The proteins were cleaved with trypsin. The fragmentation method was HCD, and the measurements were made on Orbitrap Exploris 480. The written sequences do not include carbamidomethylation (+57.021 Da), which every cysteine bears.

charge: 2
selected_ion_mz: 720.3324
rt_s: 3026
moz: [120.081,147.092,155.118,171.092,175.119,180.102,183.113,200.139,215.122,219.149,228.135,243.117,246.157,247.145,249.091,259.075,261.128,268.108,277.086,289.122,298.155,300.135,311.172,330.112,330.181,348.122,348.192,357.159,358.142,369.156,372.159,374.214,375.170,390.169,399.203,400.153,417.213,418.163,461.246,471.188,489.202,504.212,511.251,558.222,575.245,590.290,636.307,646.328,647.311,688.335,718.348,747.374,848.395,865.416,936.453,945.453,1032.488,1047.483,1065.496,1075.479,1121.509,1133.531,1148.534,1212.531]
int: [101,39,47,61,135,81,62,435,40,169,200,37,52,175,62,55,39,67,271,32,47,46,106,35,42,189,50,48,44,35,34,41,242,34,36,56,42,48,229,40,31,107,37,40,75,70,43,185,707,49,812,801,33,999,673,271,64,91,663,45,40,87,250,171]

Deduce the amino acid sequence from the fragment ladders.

At charge 2+, a precursor m/z of 720.3324 gives a neutral mass of 1438.650 Da.

y-ion series, C-terminus onward, starting at 19.018 (water plus a proton):
y1 175.119: +156.101 = R
y2 246.157: +71.038 = A
y3 374.214: +128.057 = Q
y4 461.246: +87.032 = S
y5 590.290: +129.044 = E
y6 647.311: +57.021 = G
y7 718.348: +71.037 = A
y8 865.416: +147.068 = F
y9 936.453: +71.037 = A
y10 1065.496: +129.043 = E
y11 1212.531: +147.035 = M(+15.99)
What is left from the last y ion to MH+: 227.13 = a gap consistent with A + R, or L/I + N, or Q + V

Reading the b ions from the N-terminus, with a proton (1.007) as the start:
b2 228.135: +227.128 = a gap consistent with A + R, or L/I + N, or Q + V
b3 375.170: +147.035 = M(+15.99)
b4 504.212: +129.042 = E
b5 575.245: +71.033 = A

These singly charged ions give only part of the sequence: [227.128]M[+15.9949]EAFAGESQAR.

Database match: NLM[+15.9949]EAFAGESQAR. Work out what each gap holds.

NL weighs 227.127, for the gap of 227.128.
Total: 1438.651 Da calculated, 1438.650 Da from the precursor.

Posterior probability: 0.99
What each peak is: imm(F) 120.081, y1 175.119, a2 200.139, b2 228.135, y2 246.157, int M[+15.9949]E-CO 249.091, int M[+15.9949]E-H2O 259.075, int LM[+15.9949] 261.128, int M[+15.9949]E 277.086, b3-CH4SO 311.172, int M[+15.9949]EA-H2O 330.112, int M[+15.9949]EA 348.122, b3-H2O 357.159, b3-NH3 358.142, int LM[+15.9949]E-H2O 372.159, y3 374.214, b3 375.170, int LM[+15.9949]E 390.169, y4 461.246, b4 504.212, b5-CH4SO 511.251, b5-NH3 558.222, b5 575.245, y5 590.290, y6 647.311, parent-CH4SO^2 688.335, y7 718.348, y8-NH3 848.395, y8 865.416, y9 936.453, y10-H2O 1047.483, y10 1065.496, y11-CH4SO 1148.534, y11 1212.531